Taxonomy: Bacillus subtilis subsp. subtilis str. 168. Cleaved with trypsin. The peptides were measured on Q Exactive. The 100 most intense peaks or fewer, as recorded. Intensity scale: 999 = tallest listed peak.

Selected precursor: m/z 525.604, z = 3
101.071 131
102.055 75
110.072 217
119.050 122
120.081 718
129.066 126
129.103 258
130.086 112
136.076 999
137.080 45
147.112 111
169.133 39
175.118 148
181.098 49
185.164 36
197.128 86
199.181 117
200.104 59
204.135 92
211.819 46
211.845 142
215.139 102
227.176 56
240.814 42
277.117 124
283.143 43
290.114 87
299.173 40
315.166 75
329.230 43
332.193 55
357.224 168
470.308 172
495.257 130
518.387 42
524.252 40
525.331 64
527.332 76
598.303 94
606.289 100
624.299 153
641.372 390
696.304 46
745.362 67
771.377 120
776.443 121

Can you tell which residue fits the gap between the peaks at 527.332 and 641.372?
The distance between the peaks is 114.040, which fits the residue mass of asparagine (N), 114.043.

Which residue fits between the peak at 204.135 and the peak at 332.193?
Here the gap is 128.058, a match for glutamine (Q) with its residue mass of 128.059.

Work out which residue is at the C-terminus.
Lysine, K.

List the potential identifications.
RSLIGNYFEYQGK, 99%

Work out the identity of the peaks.
imm(Y) 136.076, imm(F) 120.081, b6 641.372, y1-H2O 129.103, b4 470.308, b3 357.224, y5 624.299, imm(Q) 101.071, y4 495.257, int FE 277.117, y6 771.377, int LI-CO 199.181, y1-NH3 130.086, y1 147.112, y5-H2O 606.289, y2 204.135, b5 527.332, y3-NH3 315.166, imm(E) 102.055, int LI 227.176, y3 332.193, imm(Y) M+1 137.080, a3 329.230

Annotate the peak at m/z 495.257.
At m/z 495.257 the ion is y4, which denotes the last 4 residues (YQGK), charge 1+.

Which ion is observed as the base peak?
Peak m/z 136.076 -> imm(Y): the immonium ion of tyrosine.

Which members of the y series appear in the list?
y1, y2, y3, y4, y5 and y6.